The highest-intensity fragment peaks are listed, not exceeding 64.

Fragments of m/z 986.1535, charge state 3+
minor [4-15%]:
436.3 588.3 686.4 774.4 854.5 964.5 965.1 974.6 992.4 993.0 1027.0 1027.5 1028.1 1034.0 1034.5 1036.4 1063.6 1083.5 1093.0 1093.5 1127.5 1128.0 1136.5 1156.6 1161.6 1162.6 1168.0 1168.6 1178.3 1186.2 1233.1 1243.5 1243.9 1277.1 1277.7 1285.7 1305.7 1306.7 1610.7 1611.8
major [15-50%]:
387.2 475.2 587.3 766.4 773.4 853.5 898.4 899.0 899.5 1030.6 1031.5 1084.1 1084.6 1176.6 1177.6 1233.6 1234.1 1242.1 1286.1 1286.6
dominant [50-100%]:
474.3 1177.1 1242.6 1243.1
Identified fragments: 387.2 y3 | 436.3 b1 | 474.3 y4 | 475.2 y4 iso1 | 587.3 y5 | 588.3 y5 iso1 | 686.4 y6 | 766.4 b4 | 773.4 y7 | 774.4 y7 iso1 | 853.5 b5 | 854.5 b5 iso1 | 898.4 b14(2+) | 992.4 b16(2+) | 1027.0 b17-18(2+) | 1030.6 y10 | 1036.4 b17(2+) | 1063.6 b7 | 1083.5 b18-18(2+) | 1093.0 b18(2+) | 1136.5 b19(2+) | 1161.6 y11 | 1176.6 b20-18(2+) | 1177.6 b8 | 1233.1 b21-18(2+) | 1242.6 b21(2+) | 1277.7 a9 | 1286.1 b22(2+) | 1305.7 b9 | 1306.7 b9 iso1 | 1610.7 b12 | 1611.8 b12 iso1
Proposed peptide: [TMTpro]-MTTQSPLNQSSMNAMGSLSVLSPDR
Posterior probability: 0.99
Also possible: none
Elemental formula: C115[13C]7H207N33[15N]2O43S3; Precursor mass error: -1.3 ppm; Bond coverage: 16 of 24; Precursor neutral mass: 2955.439 Da; Order taken from the database: T2-Q4, P6-L7, S10-M12, N13-A14, P23-R25

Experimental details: The sample under study is from Homo sapiens. Conditions of this sample: material: cultured cells; mixed conditions: mesothelioma patient-derived cell lines 7T, 8T, 13T and healthy primary control cells. Protein digestion was performed with trypsin. Spectra from Orbitrap Fusion Lumos, fragmentation method CID. The fragment scans are low resolution (about ±0.5 m/z).